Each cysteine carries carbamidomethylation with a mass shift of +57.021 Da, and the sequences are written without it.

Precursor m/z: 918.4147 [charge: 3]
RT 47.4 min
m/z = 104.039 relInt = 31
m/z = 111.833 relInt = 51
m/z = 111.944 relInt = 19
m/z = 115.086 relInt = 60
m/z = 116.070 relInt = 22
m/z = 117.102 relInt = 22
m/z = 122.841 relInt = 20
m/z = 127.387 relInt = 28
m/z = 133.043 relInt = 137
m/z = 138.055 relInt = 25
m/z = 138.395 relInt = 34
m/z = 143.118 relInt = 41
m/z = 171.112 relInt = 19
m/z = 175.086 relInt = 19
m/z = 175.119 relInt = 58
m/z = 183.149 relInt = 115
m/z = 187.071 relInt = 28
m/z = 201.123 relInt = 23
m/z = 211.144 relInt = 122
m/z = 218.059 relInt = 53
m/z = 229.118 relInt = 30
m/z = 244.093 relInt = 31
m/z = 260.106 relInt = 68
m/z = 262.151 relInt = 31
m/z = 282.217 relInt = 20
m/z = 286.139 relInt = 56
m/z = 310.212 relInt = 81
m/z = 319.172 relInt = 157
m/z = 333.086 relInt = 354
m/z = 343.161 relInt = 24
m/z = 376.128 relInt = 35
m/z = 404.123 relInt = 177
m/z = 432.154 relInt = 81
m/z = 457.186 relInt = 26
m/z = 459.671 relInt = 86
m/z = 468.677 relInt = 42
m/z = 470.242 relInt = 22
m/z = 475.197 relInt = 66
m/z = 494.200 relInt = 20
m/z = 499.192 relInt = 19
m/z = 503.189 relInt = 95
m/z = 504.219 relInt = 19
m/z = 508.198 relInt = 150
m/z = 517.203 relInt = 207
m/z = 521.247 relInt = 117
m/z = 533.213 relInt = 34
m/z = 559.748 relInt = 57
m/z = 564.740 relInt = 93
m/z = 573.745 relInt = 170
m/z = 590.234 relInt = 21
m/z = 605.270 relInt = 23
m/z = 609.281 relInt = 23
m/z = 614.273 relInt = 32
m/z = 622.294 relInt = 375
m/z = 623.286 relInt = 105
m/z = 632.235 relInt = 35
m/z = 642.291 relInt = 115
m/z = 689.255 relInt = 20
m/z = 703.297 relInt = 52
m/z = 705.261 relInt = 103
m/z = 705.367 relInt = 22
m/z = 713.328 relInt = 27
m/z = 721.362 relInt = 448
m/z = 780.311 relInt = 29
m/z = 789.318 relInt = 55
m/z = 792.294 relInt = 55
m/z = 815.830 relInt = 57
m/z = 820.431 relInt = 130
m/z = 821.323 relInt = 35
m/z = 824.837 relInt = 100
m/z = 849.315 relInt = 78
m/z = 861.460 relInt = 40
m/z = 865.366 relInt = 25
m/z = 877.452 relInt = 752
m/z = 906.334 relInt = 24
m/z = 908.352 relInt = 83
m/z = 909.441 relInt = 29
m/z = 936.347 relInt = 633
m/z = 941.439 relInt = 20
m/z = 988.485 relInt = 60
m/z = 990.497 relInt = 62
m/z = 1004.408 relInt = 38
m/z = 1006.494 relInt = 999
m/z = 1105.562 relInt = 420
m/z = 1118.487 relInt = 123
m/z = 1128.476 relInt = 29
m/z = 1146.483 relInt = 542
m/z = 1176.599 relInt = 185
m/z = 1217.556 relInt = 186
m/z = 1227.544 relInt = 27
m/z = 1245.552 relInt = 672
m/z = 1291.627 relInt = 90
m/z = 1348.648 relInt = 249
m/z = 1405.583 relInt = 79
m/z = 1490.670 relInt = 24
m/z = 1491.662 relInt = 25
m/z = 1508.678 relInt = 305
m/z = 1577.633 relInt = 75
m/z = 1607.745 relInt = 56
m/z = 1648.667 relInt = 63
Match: DTCRGDSGSPLVCGDAVEGVVTW(+15.99)GSR
ID confidence: fairly high, 90%
Modifications: oxidation on W23
Theoretical neutral mass: 2752.2181 Da
Mass error: +1.5 ppm
Intensity explained: 91%
Bond coverage: 22 of 25
Protein match: Complement factor D (Cfd, P03953)
Location: 203-228
Protein's organism: Mus musculus
Measured neutral mass: 2752.222 Da
Fragment annotation:
  175.119 y1
  262.151 y2
  319.172 y3
  521.247 y4
  622.294 y5
  721.362 y6
  820.431 y7
  877.452 y8
  1006.494 y9
  1105.562 y10
  1176.599 y11
  1291.627 y12
  1348.648 y13
  1508.678 y14
  1607.745 y15
  909.441 y17²⁺
  533.213 b4
  590.234 b5
  705.261 b6
  792.294 b7
  849.315 b8
  936.347 b9
  468.677 b9²⁺
  517.203 b10²⁺
  1146.483 b11
  573.745 b11²⁺
  1245.552 b12
  623.286 b12²⁺
  1405.583 b13
  703.297 b13²⁺
  1577.633 b15
  789.318 b15²⁺
  1648.667 b16
  824.837 b16²⁺
  504.219 y4-NH3
  605.270 y5-NH3
  988.485 y9-H2O
  1490.670 y14-H2O
  1491.662 y14-NH3
  459.671 b9-H2O²⁺
  508.198 b10-H2O²⁺
  1128.476 b11-H2O
  564.740 b11-H2O²⁺
  1227.544 b12-H2O
  614.273 b12-H2O²⁺
  780.311 b15-H2O²⁺
  815.830 b16-H2O²⁺
  865.366 b17-H2O²⁺
  821.323 a8
  908.352 a9
  1118.487 a11
  1217.556 a12
  143.118 internal-AV-CO
  171.112 internal-AV
  183.149 internal-PL-CO
  187.071 internal-DA
  201.123 internal-VT
  211.144 internal-PL
  218.059 internal-CG
  229.118 internal-VE
  244.093 internal-GDA
  260.106 internal-VC
  286.139 internal-DAV
  310.212 internal-PLV
  333.086 internal-CGD
  343.161 internal-GDAV
  404.123 internal-CGDA
  432.154 internal-VCGD
  470.242 internal-PLVC
  642.291 internal-PLVCGD
  133.043 Imm-C(cam)

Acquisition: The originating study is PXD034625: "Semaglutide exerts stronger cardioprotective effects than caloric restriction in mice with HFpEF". In terms of species, the sample is from Mus musculus. Experimental condition: material: blood plasma. The proteins were cleaved with trypsin. Fragmentation method: HCD.